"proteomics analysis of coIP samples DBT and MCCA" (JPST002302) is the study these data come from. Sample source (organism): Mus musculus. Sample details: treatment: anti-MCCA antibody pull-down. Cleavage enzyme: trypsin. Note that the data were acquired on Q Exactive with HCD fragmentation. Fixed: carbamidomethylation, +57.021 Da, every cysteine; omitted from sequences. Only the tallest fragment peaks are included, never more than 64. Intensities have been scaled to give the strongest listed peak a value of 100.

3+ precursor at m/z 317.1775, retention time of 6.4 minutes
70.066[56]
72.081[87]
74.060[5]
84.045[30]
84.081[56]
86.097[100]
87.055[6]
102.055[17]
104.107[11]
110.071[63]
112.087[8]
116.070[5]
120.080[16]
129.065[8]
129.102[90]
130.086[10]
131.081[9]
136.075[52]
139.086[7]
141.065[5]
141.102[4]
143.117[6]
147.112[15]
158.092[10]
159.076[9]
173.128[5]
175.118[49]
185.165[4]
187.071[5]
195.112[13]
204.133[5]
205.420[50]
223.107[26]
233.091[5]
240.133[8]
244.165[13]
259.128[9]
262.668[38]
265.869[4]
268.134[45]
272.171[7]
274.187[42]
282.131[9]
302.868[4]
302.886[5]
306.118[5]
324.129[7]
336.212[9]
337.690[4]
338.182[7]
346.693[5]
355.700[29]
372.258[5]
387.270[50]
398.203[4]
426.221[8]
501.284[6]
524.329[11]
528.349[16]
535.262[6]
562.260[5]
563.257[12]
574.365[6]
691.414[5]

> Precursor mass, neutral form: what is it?
From (m/z − 1.00728) × 3 we get 948.511 Da.

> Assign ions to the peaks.
y(1) +R 175.118, y(2) +V 274.187, y(3) +L 387.270, y(4) +H 524.329, y(4)(2+) 262.668, y(6)(2+) +GE 355.700, b(2) +[Gln->pyro-Glu]-QK 240.133, b(5) +GEH 563.257, b(5)(2+) 282.131, y(1)-NH3 158.092, y(6)-H2O(2+) 346.693, b(2)-NH3 223.107, a(1) 84.045, a(5) 535.262, int(GE-CO) 159.076, int(GE) 187.071, int(GEH-H2O) 306.118, int(GEH) 324.129, imm(V) 72.081, imm(K-NH3) 84.081, imm(L/I) 86.097, imm(E) 102.055, imm(H) 110.071, imm(R-NH3) 112.087

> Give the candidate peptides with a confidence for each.
[Gln->pyro-Glu]-QKGEHLVR
Confidence: 98%

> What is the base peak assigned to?
The ion imm(L/I) gives the peak at m/z 86.097; it corresponds to the immonium ion of leucine or isoleucine.

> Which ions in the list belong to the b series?
b2 and b5.